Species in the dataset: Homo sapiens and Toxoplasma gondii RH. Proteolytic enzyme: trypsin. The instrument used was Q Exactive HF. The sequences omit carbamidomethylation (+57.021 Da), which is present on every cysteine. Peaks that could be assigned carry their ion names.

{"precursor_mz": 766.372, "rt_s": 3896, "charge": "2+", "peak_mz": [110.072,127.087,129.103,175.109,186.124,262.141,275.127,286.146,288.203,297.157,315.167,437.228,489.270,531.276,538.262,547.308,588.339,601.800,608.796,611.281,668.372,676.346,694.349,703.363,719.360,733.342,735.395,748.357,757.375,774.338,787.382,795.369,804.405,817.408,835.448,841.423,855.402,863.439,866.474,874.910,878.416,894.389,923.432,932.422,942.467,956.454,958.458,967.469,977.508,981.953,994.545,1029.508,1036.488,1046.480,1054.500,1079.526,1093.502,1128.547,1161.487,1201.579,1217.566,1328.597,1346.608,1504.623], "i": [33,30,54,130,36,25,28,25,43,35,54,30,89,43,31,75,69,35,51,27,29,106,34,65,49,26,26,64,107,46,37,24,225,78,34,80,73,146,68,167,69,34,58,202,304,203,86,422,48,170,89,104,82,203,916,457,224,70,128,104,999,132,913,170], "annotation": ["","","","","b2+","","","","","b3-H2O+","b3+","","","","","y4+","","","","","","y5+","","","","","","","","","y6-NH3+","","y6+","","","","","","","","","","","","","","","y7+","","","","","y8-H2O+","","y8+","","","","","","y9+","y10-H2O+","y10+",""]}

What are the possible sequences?
GKEYSYQEMLQR
Confidence in the match: high, 90%

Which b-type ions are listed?
b2 and b3.